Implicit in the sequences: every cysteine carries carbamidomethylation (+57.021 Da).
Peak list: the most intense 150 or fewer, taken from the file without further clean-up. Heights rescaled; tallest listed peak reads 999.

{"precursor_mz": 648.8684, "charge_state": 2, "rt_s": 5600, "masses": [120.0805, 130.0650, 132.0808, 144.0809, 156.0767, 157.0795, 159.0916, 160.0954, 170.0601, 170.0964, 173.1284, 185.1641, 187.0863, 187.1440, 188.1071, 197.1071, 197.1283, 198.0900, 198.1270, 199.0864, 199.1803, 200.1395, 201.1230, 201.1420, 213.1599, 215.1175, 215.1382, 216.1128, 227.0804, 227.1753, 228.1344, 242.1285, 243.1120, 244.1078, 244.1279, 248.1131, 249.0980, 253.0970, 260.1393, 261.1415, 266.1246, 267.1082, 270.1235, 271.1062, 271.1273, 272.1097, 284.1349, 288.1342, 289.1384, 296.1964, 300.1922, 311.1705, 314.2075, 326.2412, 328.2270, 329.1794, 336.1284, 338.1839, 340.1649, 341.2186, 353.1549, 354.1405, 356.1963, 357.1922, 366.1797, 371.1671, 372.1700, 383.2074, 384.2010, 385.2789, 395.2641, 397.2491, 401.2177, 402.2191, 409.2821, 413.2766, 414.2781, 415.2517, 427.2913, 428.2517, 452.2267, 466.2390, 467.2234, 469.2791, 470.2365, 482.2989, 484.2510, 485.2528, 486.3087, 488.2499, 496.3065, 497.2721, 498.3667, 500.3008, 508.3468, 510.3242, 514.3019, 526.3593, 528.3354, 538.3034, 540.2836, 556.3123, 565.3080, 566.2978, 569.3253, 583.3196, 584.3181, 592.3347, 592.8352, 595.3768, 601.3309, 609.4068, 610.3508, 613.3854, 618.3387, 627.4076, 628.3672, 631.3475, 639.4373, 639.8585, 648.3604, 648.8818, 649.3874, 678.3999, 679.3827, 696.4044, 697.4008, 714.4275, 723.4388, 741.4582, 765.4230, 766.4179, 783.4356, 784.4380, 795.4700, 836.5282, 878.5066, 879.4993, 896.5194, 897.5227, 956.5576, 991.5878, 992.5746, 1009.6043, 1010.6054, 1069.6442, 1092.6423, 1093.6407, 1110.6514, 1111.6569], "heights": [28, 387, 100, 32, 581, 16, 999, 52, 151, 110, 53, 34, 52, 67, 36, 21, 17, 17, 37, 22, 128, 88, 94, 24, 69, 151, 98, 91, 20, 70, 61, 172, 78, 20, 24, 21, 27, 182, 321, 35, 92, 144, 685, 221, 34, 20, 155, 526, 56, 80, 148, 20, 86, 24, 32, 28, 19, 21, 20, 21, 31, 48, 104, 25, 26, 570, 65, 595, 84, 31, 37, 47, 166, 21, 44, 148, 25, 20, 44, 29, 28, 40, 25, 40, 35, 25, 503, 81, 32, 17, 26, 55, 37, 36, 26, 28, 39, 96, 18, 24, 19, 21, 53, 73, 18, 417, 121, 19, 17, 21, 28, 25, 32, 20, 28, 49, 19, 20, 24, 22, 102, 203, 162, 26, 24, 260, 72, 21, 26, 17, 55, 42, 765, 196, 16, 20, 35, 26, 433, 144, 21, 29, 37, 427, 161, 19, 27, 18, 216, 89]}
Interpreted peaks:
  156.0767 y1
  284.1349 y2
  371.1671 y3
  484.2510 y4
  583.3196 y5
  696.4044 y6
  783.4356 y7
  896.5194 y8
  1009.6043 y9
  1110.6514 y10
  288.1342 b2
  401.2177 b3
  514.3019 b4
  601.3309 b5
  266.1246 y2-18
  267.1082 y2-17
  353.1549 y3-18
  354.1405 y3-17
  466.2390 y4-18
  467.2234 y4-17
  565.3080 y5-18
  566.2978 y5-17
  679.3827 y6-17
  765.4230 y7-18
  878.5066 y8-18
  879.4993 y8-17
  991.5878 y9-18
  992.5746 y9-17
  1092.6423 y10-18
  270.1235 b2-18
  383.2074 b3-18
  795.4700 b7-18
  260.1393 a2
  486.3087 a4
  639.8585 prec-18^2
  173.1284 internal LS-28
  185.1641 internal LV-28
  187.1440 internal TL-28
  197.1283 internal TL-18
  199.1803 internal LL-28
  201.1230 internal LS
  213.1599 internal LV
  215.1382 internal TL
  227.1753 internal LL
  296.1964 internal LLS-18
  300.1922 internal SLV
  311.1705 internal LSQ-18
  314.2075 internal LLS
  326.2412 internal LVL
  328.2270 internal TLL
  329.1794 internal LSQ
  413.2766 internal LSLV
  415.2517 internal TLLS
  427.2913 internal LLSL
  428.2517 internal VLSQ
  159.0916 imm. W
  157.0795 y1+i
  160.0954 imm. W+i
  261.1415 a2+i
  271.1273 b2-18+i
  289.1384 b2+i
  372.1700 y3+i
  402.2191 b3+i
  414.2781 internal LSLV+i
  485.2528 y4+i
  584.3181 y5+i
  697.4008 y6+i
  766.4179 y7-18+i
  784.4380 y7+i
  897.5227 y8+i
  1010.6054 y9+i
  1093.6407 y10-18+i
  1111.6569 y10+i
Best candidate: WTLLSLVLSQH
ID confidence: firm, 99%
Alternatives: -
Monoisotopic mass: 1295.7238 Da
Error: -1.2 ppm
Cleavages seen: 10 of 10
From protein: E3 ubiquitin-protein ligase listerin (LTN1, O94822)
Protein positions: 771-781
Taxon: Homo sapiens
Observed mass: 1295.722 Da
Order taken from the database: none

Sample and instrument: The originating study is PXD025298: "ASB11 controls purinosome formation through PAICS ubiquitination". The sample is from Homo sapiens. Sample conditions: material: kidney cells; treatment: proteasome inhibitor MG132; dose: 1 mM; time: 16 hours; medium: SILAC DMEM with 10% dialyzed fetal bovine serum; extract: K-ε-GG ubiquitin remnant peptide enrichment; method: SILAC (heavy Arg10/Lys6 vs light), Orbitrap Elite; silac mix: ASB11 overexpression (heavy) vs empty vector (light). The digestion used trypsin. How were the ions fragmented? By HCD.